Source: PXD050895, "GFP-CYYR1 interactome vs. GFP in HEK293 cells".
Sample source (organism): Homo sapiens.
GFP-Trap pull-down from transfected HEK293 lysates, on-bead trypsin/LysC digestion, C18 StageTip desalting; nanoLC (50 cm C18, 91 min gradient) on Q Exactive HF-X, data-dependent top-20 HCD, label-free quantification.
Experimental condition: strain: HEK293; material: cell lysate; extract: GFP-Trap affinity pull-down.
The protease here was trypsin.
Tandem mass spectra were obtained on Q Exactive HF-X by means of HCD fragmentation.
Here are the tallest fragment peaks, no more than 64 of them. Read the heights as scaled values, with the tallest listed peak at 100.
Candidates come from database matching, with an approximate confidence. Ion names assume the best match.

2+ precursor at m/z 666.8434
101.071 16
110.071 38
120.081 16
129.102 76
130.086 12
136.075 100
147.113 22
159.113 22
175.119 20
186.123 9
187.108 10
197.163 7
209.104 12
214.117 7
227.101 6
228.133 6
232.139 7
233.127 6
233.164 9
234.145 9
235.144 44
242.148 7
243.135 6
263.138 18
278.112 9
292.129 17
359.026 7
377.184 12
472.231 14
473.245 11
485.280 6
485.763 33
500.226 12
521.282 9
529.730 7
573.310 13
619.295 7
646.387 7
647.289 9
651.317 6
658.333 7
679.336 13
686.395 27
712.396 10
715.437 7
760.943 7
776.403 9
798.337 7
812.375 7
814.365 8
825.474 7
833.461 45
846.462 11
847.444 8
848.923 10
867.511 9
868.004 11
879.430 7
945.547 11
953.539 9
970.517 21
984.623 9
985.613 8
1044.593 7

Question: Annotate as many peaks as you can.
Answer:
immonium Y 136.08
y7 833.46
immonium H 110.07
y8^2 485.76
y6 686.40
y8 970.52
y1 175.12
b3 292.13
a2 101.07
immonium F 120.08
a5 472.23
y5 573.31
int(AH) 209.10
b5 500.23
int(NV-CO) 186.12
y9^2 521.28
b6 647.29
y2 232.14
int(NV) 214.12
parent-NH3^2 658.33
a6 619.30
int(LN) 228.13

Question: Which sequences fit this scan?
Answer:
1. AGYAHFLNVQGR	99%

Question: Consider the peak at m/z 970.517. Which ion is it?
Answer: The annotation at m/z 970.517 is y8, which stands for the last 8 residues (HFLNVQGR), charge 1+.